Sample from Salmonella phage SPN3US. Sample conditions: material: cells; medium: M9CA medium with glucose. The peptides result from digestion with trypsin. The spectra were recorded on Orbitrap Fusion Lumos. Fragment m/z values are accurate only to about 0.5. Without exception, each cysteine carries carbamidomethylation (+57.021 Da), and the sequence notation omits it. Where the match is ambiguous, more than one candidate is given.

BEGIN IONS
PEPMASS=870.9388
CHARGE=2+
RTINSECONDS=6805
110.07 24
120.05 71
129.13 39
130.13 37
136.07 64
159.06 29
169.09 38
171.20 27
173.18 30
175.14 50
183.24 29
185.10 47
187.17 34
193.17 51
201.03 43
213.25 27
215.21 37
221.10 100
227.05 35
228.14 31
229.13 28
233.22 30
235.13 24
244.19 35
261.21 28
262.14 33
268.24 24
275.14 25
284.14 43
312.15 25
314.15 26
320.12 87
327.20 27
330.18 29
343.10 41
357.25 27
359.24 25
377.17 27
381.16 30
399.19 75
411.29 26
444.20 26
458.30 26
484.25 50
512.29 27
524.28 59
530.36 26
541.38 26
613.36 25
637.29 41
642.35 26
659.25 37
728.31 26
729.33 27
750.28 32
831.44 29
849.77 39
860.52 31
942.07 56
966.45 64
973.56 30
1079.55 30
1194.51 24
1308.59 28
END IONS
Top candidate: GYVLNDITDLLFDDK
ID confidence: 99%
Mods: none
Molecular formula: C79H121N17O27
Share of listed intensity explained: 33%
Backbone bonds with an ion: 11 of 14
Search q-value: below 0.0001
Protein: ribonuclease H (SPN3US_0207, G5DEV0)
Organism: Salmonella phage
Order not shown by the fragments: G1-Y2, T8-D9, D14-K15
Marked peaks:
- 221.10: b_2
- 320.12: b_3
- 120.05: immonium F
- 136.07: immonium Y
- 966.45: y_8
- 524.28: y_4
- 193.17: a_2
- 637.29: y_5
- 129.13: y_1-18
- 262.14: y_2
- 750.28: y_6
- 1079.55: y_9
- 1308.59: y_11
- 377.17: y_3
- 530.36: b_5-17
- 1194.51: y_10